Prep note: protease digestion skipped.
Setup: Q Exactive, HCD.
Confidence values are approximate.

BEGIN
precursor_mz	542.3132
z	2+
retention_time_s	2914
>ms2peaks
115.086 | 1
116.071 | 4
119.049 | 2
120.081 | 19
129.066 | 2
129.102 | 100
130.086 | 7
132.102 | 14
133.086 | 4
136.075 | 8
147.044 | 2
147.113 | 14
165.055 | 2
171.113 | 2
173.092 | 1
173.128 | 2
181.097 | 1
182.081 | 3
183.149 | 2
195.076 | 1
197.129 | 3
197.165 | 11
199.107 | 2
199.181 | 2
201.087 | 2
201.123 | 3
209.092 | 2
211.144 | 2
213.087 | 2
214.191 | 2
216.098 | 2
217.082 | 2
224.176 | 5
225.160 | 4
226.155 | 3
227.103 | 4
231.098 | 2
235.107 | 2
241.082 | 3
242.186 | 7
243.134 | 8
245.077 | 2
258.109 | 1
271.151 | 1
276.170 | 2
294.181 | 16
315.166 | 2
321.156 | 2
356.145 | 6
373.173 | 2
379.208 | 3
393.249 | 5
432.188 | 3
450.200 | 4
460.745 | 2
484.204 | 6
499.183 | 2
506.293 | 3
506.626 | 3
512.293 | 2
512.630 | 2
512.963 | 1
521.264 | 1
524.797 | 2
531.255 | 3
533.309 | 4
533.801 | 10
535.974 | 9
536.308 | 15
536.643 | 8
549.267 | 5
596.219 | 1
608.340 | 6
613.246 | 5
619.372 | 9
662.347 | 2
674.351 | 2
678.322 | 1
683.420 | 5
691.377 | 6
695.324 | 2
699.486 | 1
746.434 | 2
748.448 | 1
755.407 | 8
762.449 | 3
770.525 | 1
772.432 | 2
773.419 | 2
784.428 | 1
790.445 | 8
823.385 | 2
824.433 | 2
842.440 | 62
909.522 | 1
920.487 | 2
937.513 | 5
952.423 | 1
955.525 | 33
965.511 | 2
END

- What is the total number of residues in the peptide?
  It has 9 residues.

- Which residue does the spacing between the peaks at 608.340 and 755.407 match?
  Peak-to-peak difference 147.067; matches phenylalanine (F), residue mass 147.068.

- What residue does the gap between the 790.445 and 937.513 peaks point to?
  Observed 147.068, residue mass 147.068, matched to phenylalanine (F).

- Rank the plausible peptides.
  1. KLSFSQVFK [confident]

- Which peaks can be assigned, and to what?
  {"y_1-H2O+": 129.102, "y_7+": 842.440, "y_8+": 955.525, "immonium F": 120.081, "y_2+": 294.181, "y_1+": 147.113, "p-NH3++": 533.801, "b_7+": 790.445, "y_6+": 755.407, "y_1-NH3+": 130.086, "b_2+": 242.186, "y_5+": 608.340, "b_6+": 691.377, "b_8+": 937.513, "b_2-H2O+": 224.176, "y_3+": 393.249, "b_2-NH3+": 225.160, "p-H2O++": 533.309, "int. SFSQ": 450.200, "a_7+": 762.449, "int. LS": 201.123, "y_2-H2O+": 276.170, "int. SQ": 216.098, "y_7-H2O+": 824.433, "int. LS-CO": 173.128, "int. SF": 235.107, "int. SQV": 315.166, "b_8-NH3+": 920.487, "b_6-NH3+": 674.351, "a_2+": 214.191, "b_8-NH3++": 460.745, "b_7-NH3+": 773.419, "b_7-H2O+": 772.432, "a_8+": 909.522}

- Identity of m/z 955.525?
  Peak m/z 955.525 -> y_8+: the last 8 residues (LSFSQVFK), charge 1+.

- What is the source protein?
  Anaphase-promoting complex subunit 5 (ANAPC5, Q9UJX4), residues 145 to 153.